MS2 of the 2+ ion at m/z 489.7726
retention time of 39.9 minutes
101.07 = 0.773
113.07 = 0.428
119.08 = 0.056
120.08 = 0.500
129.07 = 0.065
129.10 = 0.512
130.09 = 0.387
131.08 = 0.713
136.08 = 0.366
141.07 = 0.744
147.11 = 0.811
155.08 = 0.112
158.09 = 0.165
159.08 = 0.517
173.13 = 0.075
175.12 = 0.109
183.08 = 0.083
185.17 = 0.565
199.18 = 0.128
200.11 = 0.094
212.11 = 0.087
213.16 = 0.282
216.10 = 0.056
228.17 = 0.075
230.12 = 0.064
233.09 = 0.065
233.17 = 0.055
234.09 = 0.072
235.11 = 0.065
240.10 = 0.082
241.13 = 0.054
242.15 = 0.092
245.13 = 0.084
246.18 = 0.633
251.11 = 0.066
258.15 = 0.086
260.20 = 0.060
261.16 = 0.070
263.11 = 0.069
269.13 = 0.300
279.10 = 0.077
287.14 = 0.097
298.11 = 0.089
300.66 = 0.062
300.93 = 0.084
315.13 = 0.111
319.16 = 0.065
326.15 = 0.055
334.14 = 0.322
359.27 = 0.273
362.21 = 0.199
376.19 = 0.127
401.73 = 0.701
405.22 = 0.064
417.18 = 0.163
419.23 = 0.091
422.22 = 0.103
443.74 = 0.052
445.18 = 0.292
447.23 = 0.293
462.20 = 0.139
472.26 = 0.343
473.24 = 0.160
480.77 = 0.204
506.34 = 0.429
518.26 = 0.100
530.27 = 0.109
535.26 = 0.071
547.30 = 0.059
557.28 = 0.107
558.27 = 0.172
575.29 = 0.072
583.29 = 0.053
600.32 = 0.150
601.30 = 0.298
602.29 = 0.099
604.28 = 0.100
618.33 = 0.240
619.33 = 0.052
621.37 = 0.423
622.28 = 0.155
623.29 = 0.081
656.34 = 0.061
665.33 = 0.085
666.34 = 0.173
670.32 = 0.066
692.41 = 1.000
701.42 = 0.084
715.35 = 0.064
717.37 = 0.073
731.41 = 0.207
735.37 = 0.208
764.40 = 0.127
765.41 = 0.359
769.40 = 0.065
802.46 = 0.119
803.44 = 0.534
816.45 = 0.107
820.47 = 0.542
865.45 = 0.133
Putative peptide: GTQADFIVK - almost certain, 99%
Chemical formula: C44H71N11O14 | Calculated monoisotopic mass: 977.5182 Da | Precursor mass error: +12.7 ppm | Cleavages seen: 7 of 8 | Precursor neutral mass: 977.531 Da | Stretches of unproven order: G1-T2
Assigned peaks: {"imm Q": 101.07, "imm F": 120.08, "y(1)-H2O": 129.10, "y(1)-NH3": 130.09, "a(2)": 131.08, "b(2)-H2O": 141.07, "y(1)": 147.11, "b(2)": 159.08, "int QA": 200.11, "int TQ-H2O": 212.11, "y(2)-H2O": 228.17, "int TQ": 230.12, "int FI-CO": 233.17, "int DF-CO": 235.11, "y(2)": 246.18, "int FI": 261.16, "int DF": 263.11, "b(3)-H2O": 269.13, "b(3)": 287.14, "int QAD": 315.13, "int ADF": 334.14, "y(3)": 359.27, "int DFI": 376.19, "y(7)-H2O²⁺": 401.73, "int QADF": 462.20, "p-H2O²⁺": 480.77, "y(4)": 506.34, "y(5)": 621.37, "y(6)": 692.41, "b(7)-H2O": 715.35, "y(7)-H2O": 802.46, "y(7)-NH3": 803.44, "y(7)": 820.47}
Probable co-eluting peptide: VIVFAQGDK, charge 2, m/z 488.78; its peaks: b(2) 213.16, y(3) 319.16, y(4) 447.23, y(5) 518.26, y(6) 665.33, y(7) 764.40

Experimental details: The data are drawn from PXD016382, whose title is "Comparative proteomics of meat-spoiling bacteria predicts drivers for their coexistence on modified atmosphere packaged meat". Cleaved with trypsin. Measured on Q Exactive HF-X (HCD).